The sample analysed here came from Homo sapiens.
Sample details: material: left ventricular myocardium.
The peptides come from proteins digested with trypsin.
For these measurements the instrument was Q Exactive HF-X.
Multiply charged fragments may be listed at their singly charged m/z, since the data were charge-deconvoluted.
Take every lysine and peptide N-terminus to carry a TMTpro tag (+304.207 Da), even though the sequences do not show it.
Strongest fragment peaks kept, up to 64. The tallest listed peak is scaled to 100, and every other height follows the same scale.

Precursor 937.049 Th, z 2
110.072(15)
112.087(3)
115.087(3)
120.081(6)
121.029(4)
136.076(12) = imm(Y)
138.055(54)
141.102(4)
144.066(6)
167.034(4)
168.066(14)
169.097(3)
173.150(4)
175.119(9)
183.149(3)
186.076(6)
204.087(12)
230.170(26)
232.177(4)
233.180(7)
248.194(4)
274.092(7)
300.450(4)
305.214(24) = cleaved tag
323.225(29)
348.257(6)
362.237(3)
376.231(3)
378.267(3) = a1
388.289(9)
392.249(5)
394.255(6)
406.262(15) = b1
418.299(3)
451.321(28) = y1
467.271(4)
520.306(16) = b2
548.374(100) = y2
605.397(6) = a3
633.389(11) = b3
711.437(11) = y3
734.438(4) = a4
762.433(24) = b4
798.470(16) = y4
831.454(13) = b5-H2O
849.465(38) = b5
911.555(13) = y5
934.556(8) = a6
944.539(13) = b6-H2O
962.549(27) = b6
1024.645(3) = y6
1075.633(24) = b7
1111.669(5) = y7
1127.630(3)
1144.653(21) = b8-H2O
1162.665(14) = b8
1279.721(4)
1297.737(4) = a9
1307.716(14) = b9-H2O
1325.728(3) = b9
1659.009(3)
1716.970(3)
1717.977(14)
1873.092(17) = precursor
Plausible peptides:
#1 TNLESILSYPK, 0.99
Formula: C73[13C]14H143N15[15N]4O25
Monoisotopic mass: 1872.0854 Da
Cleavages seen: 10 of 10
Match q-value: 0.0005
Protein: Plasma protease C1 inhibitor (SERPING1, P05155)
Taxon: Homo sapiens